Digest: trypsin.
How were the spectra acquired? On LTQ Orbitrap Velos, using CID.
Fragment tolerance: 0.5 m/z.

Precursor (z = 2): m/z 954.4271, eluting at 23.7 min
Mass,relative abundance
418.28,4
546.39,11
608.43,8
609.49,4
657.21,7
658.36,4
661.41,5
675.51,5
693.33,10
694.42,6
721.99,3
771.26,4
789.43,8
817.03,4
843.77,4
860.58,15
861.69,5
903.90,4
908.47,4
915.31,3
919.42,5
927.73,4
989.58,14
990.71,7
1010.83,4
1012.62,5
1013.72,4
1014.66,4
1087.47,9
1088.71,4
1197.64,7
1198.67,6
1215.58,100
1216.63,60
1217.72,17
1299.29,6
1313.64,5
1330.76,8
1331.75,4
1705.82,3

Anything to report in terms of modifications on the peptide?
No, nothing to report.

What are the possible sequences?
TSSSSQDPESLQDRGEGK
Assignment confidence: good

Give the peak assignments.
  546.39 y5
  608.43 y11^2+
  661.41 y6
  693.33 b7
  694.42 b7 M+1
  789.43 y7
  817.03 y15^2+
  860.58 y16^2+
  903.90 y17^2+
  919.42 b9
  989.58 y9
  990.71 y9 M+1
  1197.64 y11-H2O
  1215.58 y11
  1216.63 y11 M+1
  1313.64 y12-NH3
  1330.76 y12
  1331.75 y12 M+1

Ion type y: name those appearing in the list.
y5, y6, y7, y9, y11, y12, y15, y16 and y17.

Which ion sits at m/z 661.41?
m/z 661.41 represents y6, namely the last 6 residues (DRGEGK), charge 1+.

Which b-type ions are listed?
b7 and b9.